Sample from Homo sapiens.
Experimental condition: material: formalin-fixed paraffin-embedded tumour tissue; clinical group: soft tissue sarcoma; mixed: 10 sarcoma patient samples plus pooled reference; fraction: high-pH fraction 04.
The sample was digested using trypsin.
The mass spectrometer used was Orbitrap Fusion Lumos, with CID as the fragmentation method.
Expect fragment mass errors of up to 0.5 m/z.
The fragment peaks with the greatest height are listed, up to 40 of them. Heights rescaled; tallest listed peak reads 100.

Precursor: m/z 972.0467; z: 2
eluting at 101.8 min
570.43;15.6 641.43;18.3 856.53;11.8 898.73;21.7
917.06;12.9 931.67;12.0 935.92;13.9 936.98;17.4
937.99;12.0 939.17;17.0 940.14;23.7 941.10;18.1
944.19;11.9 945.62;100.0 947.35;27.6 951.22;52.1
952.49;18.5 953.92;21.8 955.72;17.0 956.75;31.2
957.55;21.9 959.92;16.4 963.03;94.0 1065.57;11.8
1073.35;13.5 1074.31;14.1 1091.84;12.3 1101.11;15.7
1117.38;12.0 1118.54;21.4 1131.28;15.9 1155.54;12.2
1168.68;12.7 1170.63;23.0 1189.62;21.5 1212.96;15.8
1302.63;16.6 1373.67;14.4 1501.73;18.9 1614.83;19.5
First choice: (tmt)-VLGAALAGC(cam)ELAWGVAR
Assignment confidence: good, 90%
Lower-ranked matches: none close
Formula: C84[13C]4H144N23[15N]O23S; Theoretical neutral mass: 1942.0661 Da; Cleavages seen: 6 of 16; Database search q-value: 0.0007; Protein: Perilipin-1 (PLIN1, O60240); Organism: Homo sapiens; Residues whose order the peaks leave open: G3-A4, G8-R17
Assigned peaks:
b4: 570.43
b5: 641.43
prec-H2O²⁺: 963.03
y10: 1118.54
y11: 1189.62
y12: 1302.63
y13: 1373.67
y15: 1501.73
y16: 1614.83